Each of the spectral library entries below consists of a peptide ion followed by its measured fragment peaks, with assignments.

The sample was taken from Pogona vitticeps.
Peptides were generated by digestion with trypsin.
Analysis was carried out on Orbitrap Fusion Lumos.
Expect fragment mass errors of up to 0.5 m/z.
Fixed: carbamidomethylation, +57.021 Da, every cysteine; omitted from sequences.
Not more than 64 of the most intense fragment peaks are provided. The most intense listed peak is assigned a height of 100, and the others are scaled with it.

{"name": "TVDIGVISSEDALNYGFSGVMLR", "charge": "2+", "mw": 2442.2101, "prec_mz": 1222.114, "ions": [[173.25, 3, "a2"], [175.24, 3, "y1"], [201.22, 6, "b2"], [270.25, 3, "y2-H2O"], [286.24, 5], [316.28, 14, "b3"], [355.25, 2], [357.25, 4], [369.29, 3], [385.29, 7], [401.38, 3], [419.33, 6, "y3"], [429.33, 3, "b4"], [454.29, 3], [468.33, 12, "b5-H2O"], [472.37, 4], [486.35, 10, "b5"], [498.34, 3], [539.37, 3], [557.40, 4], [567.41, 11, "b6-H2O"], [575.42, 6, "y5"], [585.40, 11, "b6"], [662.47, 9, "y6"], [680.52, 3, "b7-H2O"], [698.45, 3, "b7"], [809.54, 6, "y7"], [866.57, 22, "y8"], [880.43, 3], [935.50, 2], [1014.76, 3], [1029.60, 19, "y9"], [1071.83, 5], [1085.74, 3], [1126.69, 5, "y10-NH3"], [1143.62, 33, "y10"], [1154.62, 3], [1158.44, 3], [1187.74, 3, "b12"], [1196.75, 3], [1213.82, 4], [1234.69, 3], [1239.70, 3, "y11-NH3"], [1256.73, 21, "y11"], [1267.66, 3], [1276.85, 3], [1282.86, 2, "b13-H2O"], [1292.57, 3], [1310.65, 3, "y12-NH3"], [1327.76, 35, "y12"], [1349.85, 3], [1424.73, 4, "y13-H2O"], [1442.79, 29, "y13"], [1553.80, 5, "y14-H2O"], [1571.84, 20, "y14"], [1640.84, 5, "y15-H2O"], [1658.86, 38, "y15"], [1709.88, 4], [1727.82, 11, "y16-H2O"], [1745.85, 100, "y16"], [1840.92, 7, "y17-H2O"], [1858.90, 65, "y17"], [1957.92, 9, "y18"], [1996.94, 3]]}
ID confidence: 99%

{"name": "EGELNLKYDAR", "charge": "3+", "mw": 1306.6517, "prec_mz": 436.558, "ions": [[169.31, 20], [175.38, 12, "y1"], [185.33, 9], [187.27, 10, "b2"], [197.38, 20], [200.38, 17], [228.33, 19], [242.38, 8], [246.35, 93, "y2"], [298.26, 13, "b3-H2O"], [318.40, 13], [326.97, 30, "y5^2"], [339.36, 18], [359.60, 21], [361.32, 29, "y3"], [365.34, 26], [382.09, 9], [383.45, 35, "y6^2"], [388.51, 18], [392.40, 10], [397.85, 11], [407.32, 9], [408.47, 13], [409.18, 16], [418.34, 15], [419.38, 9], [424.43, 15], [425.25, 8], [430.40, 12], [431.71, 31], [432.48, 13], [440.58, 64, "y7^2"], [452.38, 11], [458.10, 11], [486.48, 10], [490.54, 27], [496.88, 52, "y8^2"], [497.51, 14], [502.25, 11], [507.29, 11], [515.48, 10], [520.56, 12], [524.34, 100, "y4"], [530.37, 10], [539.48, 12], [543.44, 12, "b5"], [547.37, 18], [548.09, 22], [552.48, 33, "y9-H2O^2"], [561.51, 17, "y9^2"], [568.32, 12], [570.73, 9], [571.50, 11], [587.43, 9], [589.70, 22], [590.47, 12], [634.38, 16], [638.34, 8], [645.36, 9], [652.38, 66, "y5"], [747.44, 12], [765.45, 24, "y6"], [862.43, 9], [879.46, 14, "y7"]]}
ID confidence: 99%

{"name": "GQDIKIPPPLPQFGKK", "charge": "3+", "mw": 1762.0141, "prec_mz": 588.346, "ions": [[293.91, 16], [352.90, 17, "y6^2"], [368.36, 17], [376.85, 31, "b7^2"], [425.32, 35, "b8^2"], [426.03, 16], [459.94, 17], [470.31, 17], [474.10, 24], [477.17, 16], [479.37, 19, "y4"], [491.24, 16], [494.08, 15], [497.16, 16], [501.33, 17], [506.49, 23, "y9^2"], [525.55, 16], [531.26, 19], [534.40, 17], [542.07, 17], [552.38, 21], [554.71, 20], [557.57, 21], [560.37, 24], [570.24, 31], [571.31, 20], [580.01, 17], [582.55, 15, "p-H2O^3"], [593.58, 33], [600.17, 16], [606.63, 24], [607.73, 20], [614.44, 19], [621.53, 21], [636.40, 15], [639.46, 26], [644.20, 18], [655.43, 41, "b6"], [664.38, 22], [668.54, 15], [686.62, 20], [692.43, 20], [694.55, 21], [700.50, 16], [704.46, 100, "y6"], [715.06, 23], [717.34, 18], [723.15, 16], [732.39, 17], [735.47, 17, "b7-NH3"], [739.63, 15], [752.46, 25, "b7"], [761.45, 19], [763.50, 16], [769.37, 21], [789.42, 17, "y14^2"], [796.56, 21], [800.36, 16], [803.58, 23], [817.52, 19, "y7"], [896.44, 44], [914.56, 41, "y8"], [1011.59, 23, "y9"], [1108.65, 18, "y10"]]}
ID confidence: 99%

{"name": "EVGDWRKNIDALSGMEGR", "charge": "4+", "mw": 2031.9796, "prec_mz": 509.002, "ions": [[183.27, 13], [201.36, 20, "a2 or b4^2"], [232.32, 24, "y2"], [318.95, 12, "y6^2"], [343.35, 12, "y3-H2O"], [361.35, 65, "y3"], [383.33, 13, "b4-H2O"], [430.23, 16], [482.43, 12], [484.47, 12], [492.36, 30, "y4"], [493.65, 35, "b8^2"], [497.29, 8], [500.51, 12], [520.11, 7], [527.10, 16], [529.12, 12], [539.35, 8], [540.78, 13], [541.52, 15], [549.41, 85, "y5"], [552.68, 11], [573.08, 8, "y11-H2O^2"], [577.44, 12], [581.34, 12], [584.41, 17], [587.63, 19], [588.65, 10], [598.36, 34, "b10-H2O^2"], [602.35, 12], [607.53, 9, "b10^2"], [611.36, 9], [618.34, 12], [619.66, 25], [620.59, 8], [625.17, 21], [628.93, 14], [632.72, 17], [634.05, 65, "b11-H2O^2"], [636.35, 100, "y6"], [641.61, 10], [643.49, 8], [655.56, 14], [667.66, 14], [668.54, 8], [670.23, 8], [676.60, 21], [681.56, 8], [683.65, 16], [685.64, 10], [690.64, 14, "b12-H2O^2"], [696.46, 22], [697.38, 8], [698.49, 13], [706.64, 9], [725.38, 14, "b6-H2O"], [753.59, 17], [762.58, 13, "b14-H2O^2"], [771.60, 8, "b14^2"], [809.52, 17], [884.50, 10], [922.54, 8], [1056.51, 15], [1169.63, 8]]}
ID confidence: 99%

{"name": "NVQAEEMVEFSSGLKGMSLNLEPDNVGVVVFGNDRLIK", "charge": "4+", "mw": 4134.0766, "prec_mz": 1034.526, "ions": [[186.45, 33, "a2"], [214.45, 15, "b2"], [327.42, 15], [342.44, 19, "b3"], [785.57, 16, "b7-NH3"], [815.60, 22, "y7"], [871.55, 56, "y16^2"], [936.61, 26], [962.72, 39, "y8"], [976.88, 23], [986.91, 19], [992.79, 21, "y18^2"], [1018.60, 24], [1030.62, 42], [1041.80, 21], [1049.85, 20, "y19^2"], [1055.94, 15], [1061.79, 50, "y9"], [1079.83, 23], [1085.03, 29], [1091.63, 28], [1104.43, 15], [1114.58, 100], [1120.69, 35], [1135.86, 17], [1146.93, 64], [1152.92, 56], [1155.96, 27, "y32^3"], [1160.81, 51, "y10"], [1170.77, 18], [1178.85, 20], [1190.11, 79], [1199.70, 31], [1202.87, 16], [1213.57, 65], [1235.51, 16], [1237.65, 24], [1242.12, 35, "y34^3"], [1244.50, 18], [1247.16, 26], [1251.82, 17], [1254.79, 15], [1259.82, 31, "y11"], [1266.24, 72], [1272.89, 17], [1293.86, 21], [1299.89, 44], [1302.34, 24], [1308.67, 33], [1316.87, 76, "y12"], [1327.88, 16], [1353.77, 24], [1364.73, 24, "y25^2"], [1375.79, 15], [1415.92, 17, "y13"], [1436.83, 16], [1480.04, 20, "y28^2"], [1493.79, 18, "a14"], [1529.95, 20, "y14"], [1535.76, 16], [1554.07, 23], [1618.15, 29, "y30^2"], [1724.95, 21], [1742.01, 81, "y16"]]}
ID confidence: 99%